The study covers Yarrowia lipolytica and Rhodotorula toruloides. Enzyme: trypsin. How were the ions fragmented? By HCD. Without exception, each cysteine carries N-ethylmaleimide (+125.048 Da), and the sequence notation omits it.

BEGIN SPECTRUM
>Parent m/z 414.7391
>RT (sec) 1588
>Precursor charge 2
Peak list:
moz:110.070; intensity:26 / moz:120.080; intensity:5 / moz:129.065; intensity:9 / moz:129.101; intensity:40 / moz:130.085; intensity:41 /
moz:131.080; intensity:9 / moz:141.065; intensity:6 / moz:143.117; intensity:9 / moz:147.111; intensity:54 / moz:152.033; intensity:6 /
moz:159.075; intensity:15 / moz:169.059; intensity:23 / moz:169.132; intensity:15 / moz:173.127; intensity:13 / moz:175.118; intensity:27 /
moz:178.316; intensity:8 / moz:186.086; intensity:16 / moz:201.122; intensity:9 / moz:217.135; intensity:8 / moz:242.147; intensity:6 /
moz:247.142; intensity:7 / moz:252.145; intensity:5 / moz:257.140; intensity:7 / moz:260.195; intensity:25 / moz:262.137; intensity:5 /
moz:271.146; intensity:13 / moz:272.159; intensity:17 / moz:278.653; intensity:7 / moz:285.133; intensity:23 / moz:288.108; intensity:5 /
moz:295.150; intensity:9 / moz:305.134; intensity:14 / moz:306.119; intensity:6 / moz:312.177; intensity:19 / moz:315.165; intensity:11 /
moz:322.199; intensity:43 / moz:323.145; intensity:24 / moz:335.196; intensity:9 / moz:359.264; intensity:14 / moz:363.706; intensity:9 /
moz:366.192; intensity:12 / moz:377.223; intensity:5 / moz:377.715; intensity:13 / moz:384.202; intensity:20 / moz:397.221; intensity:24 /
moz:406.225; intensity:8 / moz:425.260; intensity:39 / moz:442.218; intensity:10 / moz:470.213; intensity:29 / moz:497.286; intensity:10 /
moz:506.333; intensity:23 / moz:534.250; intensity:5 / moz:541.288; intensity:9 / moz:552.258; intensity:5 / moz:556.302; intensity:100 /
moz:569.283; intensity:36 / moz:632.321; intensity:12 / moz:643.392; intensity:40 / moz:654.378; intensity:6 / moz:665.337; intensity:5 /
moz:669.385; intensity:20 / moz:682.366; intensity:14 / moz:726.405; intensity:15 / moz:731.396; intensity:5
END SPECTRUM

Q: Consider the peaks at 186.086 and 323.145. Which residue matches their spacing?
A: The peaks are 137.059 apart, matching histidine (H) with residue mass 137.059.

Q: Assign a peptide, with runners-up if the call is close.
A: GQHFVLK
ID confidence: high

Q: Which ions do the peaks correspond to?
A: {"H immonium": 110.07, "F immonium": 120.08, "y1-H2O": 129.10, "y1-NH3": 130.09, "y1": 147.11, "b2-NH3": 169.06, "b2": 186.09, "internal FV": 247.14, "internal HF-CO": 257.14, "y2": 260.20, "internal HF": 285.13, "a3": 295.15, "b3-H2O": 305.13, "b3-NH3": 306.12, "y5^2": 322.20, "b3": 323.15, "y3": 359.26, "y6-NH3^2": 377.72, "internal HFV": 384.20, "precursor-NH3^2": 406.23, "a4": 442.22, "b4": 470.21, "internal HFVL": 497.29, "y4": 506.33, "a5": 541.29, "b5-NH3": 552.26, "b5": 569.28, "y5": 643.39, "b6-NH3": 665.34, "b6": 682.37}
Looks chimeric with: TGIMIHR, charge 2, m/z 414.23; its peaks: b2 159.08, y1 175.12, b3 272.16, y2 312.18, y3 425.26, y4 556.30, y5 669.39, y6 726.41